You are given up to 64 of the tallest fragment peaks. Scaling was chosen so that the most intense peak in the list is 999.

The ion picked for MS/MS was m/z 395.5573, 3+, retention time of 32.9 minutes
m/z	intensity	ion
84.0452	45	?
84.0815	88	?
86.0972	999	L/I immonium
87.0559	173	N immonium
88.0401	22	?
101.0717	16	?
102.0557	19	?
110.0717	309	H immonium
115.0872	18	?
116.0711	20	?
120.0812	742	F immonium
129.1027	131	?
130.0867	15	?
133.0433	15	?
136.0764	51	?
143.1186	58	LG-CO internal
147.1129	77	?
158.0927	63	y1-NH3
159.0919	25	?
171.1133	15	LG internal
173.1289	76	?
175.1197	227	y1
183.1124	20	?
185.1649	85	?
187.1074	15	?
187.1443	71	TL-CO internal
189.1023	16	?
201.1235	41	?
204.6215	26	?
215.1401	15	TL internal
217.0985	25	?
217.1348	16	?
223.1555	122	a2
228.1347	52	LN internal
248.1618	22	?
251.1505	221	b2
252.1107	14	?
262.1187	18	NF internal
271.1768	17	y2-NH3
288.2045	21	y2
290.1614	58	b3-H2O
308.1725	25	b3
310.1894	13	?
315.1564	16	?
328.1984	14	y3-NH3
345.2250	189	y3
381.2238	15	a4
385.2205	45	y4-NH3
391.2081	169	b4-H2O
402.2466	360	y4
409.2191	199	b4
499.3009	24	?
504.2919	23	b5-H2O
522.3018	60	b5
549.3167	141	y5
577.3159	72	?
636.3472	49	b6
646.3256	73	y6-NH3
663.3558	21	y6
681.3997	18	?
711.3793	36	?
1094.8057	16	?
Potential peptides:
#1 HLGTLNFGGIR (confidence 99%)
PTMs: none
Formula: C53H85N17O14
Precursor mass error: +3.3 ppm
Source protein: V-type proton ATPase 116 kDa subunit a 1 (Atp6v0a1, Q9Z1G4)
Protein positions: 675-685
Order taken from the database: H1-L2

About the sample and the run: Species sampled: Mus musculus. Conditions of this sample: strain: GAN-KP gastric cancer cells; material: extracellular vesicles from conditioned medium. The digesting enzyme was trypsin. The data come from Q Exactive.